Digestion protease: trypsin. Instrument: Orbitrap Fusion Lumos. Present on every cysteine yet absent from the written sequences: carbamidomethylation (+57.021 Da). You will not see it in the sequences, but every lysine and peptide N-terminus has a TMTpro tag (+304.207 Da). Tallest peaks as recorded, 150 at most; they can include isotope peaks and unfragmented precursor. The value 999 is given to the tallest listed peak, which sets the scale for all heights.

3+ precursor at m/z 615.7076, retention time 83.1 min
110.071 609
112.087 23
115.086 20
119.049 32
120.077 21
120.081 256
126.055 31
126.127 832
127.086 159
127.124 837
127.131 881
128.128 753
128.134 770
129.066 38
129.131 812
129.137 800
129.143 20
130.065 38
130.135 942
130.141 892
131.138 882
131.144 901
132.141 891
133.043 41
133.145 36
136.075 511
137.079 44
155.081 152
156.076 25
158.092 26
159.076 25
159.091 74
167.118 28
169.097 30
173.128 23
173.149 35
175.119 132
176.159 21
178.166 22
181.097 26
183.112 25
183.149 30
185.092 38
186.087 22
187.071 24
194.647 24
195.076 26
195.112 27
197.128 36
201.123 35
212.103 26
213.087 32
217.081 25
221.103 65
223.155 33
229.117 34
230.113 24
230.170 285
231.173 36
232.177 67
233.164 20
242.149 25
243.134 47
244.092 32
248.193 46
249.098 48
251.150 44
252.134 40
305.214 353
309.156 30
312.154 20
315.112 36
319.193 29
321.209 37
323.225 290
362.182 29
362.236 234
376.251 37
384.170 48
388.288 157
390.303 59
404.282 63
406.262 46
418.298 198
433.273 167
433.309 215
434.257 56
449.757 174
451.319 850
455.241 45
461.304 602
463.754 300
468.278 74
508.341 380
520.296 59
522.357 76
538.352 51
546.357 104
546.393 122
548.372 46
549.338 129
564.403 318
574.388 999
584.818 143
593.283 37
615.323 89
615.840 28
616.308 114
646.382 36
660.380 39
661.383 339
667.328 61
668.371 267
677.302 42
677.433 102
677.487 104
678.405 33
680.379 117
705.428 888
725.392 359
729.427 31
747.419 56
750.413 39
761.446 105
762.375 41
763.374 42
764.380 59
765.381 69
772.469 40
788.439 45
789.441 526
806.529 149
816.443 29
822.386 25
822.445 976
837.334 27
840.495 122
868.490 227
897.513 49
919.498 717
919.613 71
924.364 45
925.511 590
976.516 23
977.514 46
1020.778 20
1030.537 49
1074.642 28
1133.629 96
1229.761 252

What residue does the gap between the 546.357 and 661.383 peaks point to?
Difference 115.026, in line with aspartate (D) (residue mass 115.027).

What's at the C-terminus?
Residue: lysine (K).

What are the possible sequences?
#1 QLDQHLEILK (99%)

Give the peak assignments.
451.319 y1, 564.403 y2, 677.487 y3, 806.529 y4, 919.613 y5, 433.273 b1, 546.357 b2, 661.383 b3, 789.441 b4, 463.754 b5 2+, 520.296 b6 2+, 584.818 b7 2+, 433.309 y1-H2O, 546.393 y2-H2O, 455.241 b5-NH3 2+, 761.446 a4, 110.071 immonium H, 305.214 cleaved tag, 126.127 reporter ion, 127.124 reporter ion, 127.131 reporter ion, 128.128 reporter ion, 128.134 reporter ion, 129.131 reporter ion, 129.137 reporter ion, 129.143 reporter ion, 130.135 reporter ion, 130.141 reporter ion, 131.138 reporter ion, 131.144 reporter ion, 132.141 reporter ion, 133.145 reporter ion
Probably co-isolated: GVLMYGPPGCGK (3+, m/z 615.34): 461.304 b2, 508.341 y2, 574.388 b3, 668.371 y3, 705.428 b4, 725.392 y4, 822.445 y5, 868.490 b5, 919.498 y6, 925.511 b6, 976.516 y7